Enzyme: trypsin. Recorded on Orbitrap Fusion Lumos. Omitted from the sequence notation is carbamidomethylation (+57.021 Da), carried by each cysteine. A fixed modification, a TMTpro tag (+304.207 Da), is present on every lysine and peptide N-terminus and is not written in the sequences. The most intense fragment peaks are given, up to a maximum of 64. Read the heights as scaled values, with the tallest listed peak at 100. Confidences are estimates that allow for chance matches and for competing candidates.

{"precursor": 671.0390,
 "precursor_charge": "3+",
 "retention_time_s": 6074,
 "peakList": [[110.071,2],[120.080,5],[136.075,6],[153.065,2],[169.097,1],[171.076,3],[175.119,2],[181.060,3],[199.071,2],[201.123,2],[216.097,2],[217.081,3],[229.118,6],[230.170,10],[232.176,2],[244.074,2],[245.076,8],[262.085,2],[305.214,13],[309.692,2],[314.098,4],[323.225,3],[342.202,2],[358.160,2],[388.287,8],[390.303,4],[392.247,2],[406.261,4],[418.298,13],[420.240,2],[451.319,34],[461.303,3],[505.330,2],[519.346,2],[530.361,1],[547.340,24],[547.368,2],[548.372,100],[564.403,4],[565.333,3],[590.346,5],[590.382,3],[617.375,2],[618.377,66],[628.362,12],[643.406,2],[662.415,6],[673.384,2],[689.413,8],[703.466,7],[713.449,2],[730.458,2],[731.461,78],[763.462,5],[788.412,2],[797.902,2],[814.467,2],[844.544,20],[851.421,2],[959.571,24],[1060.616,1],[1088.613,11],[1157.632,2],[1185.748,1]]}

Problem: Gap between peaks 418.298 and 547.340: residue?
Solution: Difference 129.042, in line with glutamate (E) (residue mass 129.043).

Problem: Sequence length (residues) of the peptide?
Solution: It contains 12 residues.

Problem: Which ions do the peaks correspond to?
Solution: 201.123 = internal LD-CO, 216.097 = internal TN, 217.081 = internal DE-CO, 229.118 = internal LD, 244.074 = internal CT-H2O, 245.076 = internal DE, 262.085 = internal CT, 305.214 = whole tag, 342.202 = internal LLD, 358.160 = internal LDE, 390.303 = a1+, 418.298 = b1+, 451.319 = y1+, 519.346 = a2+, 530.361 = y2-H2O+, 547.340 = b2+, 548.372 = y2+, 590.382 = a3+, 618.377 = b3+, 662.415 = y3+, 703.466 = a4+, 713.449 = b4-H2O+, 731.461 = b4+, 763.462 = y4+, 844.544 = b5+, 959.571 = b6+, 1060.616 = a7+, 1088.613 = b7+

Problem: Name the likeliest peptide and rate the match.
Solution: LEALLDECTNPK (prob. 99%)

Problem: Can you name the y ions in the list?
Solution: y1, y2, y3 and y4.